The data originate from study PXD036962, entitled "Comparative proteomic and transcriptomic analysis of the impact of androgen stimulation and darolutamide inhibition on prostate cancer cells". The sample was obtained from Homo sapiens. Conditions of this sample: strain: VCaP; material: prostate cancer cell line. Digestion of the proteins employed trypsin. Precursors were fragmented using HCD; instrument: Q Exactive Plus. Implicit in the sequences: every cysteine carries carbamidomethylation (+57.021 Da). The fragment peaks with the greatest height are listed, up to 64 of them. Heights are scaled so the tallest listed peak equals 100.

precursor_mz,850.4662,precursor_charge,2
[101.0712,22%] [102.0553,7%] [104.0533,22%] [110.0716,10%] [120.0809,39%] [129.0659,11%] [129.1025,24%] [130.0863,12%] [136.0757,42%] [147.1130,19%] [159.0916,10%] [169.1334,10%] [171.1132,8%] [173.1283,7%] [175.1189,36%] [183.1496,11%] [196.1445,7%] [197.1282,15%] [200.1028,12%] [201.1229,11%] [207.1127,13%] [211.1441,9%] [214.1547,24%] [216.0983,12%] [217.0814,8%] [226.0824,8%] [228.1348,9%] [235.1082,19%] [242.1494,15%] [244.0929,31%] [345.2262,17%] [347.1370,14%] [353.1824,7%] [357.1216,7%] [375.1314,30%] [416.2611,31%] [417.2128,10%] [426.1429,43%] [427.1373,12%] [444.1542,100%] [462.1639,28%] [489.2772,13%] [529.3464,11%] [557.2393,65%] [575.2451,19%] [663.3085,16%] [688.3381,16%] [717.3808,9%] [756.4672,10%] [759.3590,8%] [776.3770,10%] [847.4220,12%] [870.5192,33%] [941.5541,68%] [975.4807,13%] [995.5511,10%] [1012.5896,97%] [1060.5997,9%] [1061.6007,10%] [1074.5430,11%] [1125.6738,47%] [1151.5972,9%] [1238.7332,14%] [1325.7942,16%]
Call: [+27.9949]-NTMSLLAANNLLAGLR
P(correct): 0.90
Chemical formula: C72H126N22O23S
Theoretical neutral mass: 1698.9087 Da
Share of listed intensity explained: 62%
Backbone bonds with an ion: 12 of 15
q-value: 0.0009
Source protein: Glyoxylate reductase/hydroxypyruvate reductase (GRHPR, Q9UBQ7)
Location: 303-318
Neutral mass: 1698.918 Da
Residues whose order the peaks leave open: N1-T2, N10-L11, G14-L15
Matched peaks:
[101.0712,22%] [internal AG-CO] [102.0553,7%] [unassigned] [104.0533,22%] [immonium M] [110.0716,10%] [unassigned] [120.0809,39%] [unassigned] [129.0659,11%] [internal AG] [129.1025,24%] [unassigned] [130.0863,12%] [unassigned] [136.0757,42%] [unassigned] [147.1130,19%] [unassigned] [159.0916,10%] [unassigned] [169.1334,10%] [unassigned] [171.1132,8%] [internal GL] [173.1283,7%] [internal SL-CO] [175.1189,36%] [y1] [183.1496,11%] [unassigned] [196.1445,7%] [unassigned] [197.1282,15%] [unassigned] [200.1028,12%] [unassigned] [201.1229,11%] [internal SL] [207.1127,13%] [unassigned] [211.1441,9%] [unassigned] [214.1547,24%] [unassigned] [216.0983,12%] [a2] [217.0814,8%] [unassigned] [226.0824,8%] [b2-H2O] [228.1348,9%] [internal NL] [235.1082,19%] [unassigned] [242.1494,15%] [internal LAG] [244.0929,31%] [b2] [345.2262,17%] [y3] [347.1370,14%] [a3] [353.1824,7%] [unassigned] [357.1216,7%] [b3-H2O] [375.1314,30%] [b3] [416.2611,31%] [y4] [417.2128,10%] [unassigned] [426.1429,43%] [unassigned] [427.1373,12%] [unassigned] [444.1542,100%] [b4-H2O] [462.1639,28%] [b4] [489.2772,13%] [unassigned] [529.3464,11%] [y5] [557.2393,65%] [b5-H2O] [575.2451,19%] [b5] [663.3085,16%] [unassigned] [688.3381,16%] [b6] [717.3808,9%] [unassigned] [756.4672,10%] [y7] [759.3590,8%] [b7] [776.3770,10%] [unassigned] [847.4220,12%] [unassigned] [870.5192,33%] [y8] [941.5541,68%] [y9] [975.4807,13%] [unassigned] [995.5511,10%] [y10-NH3] [1012.5896,97%] [y10] [1060.5997,9%] [unassigned] [1061.6007,10%] [unassigned] [1074.5430,11%] [unassigned] [1125.6738,47%] [y11] [1151.5972,9%] [unassigned] [1238.7332,14%] [unassigned] [1325.7942,16%] [y13]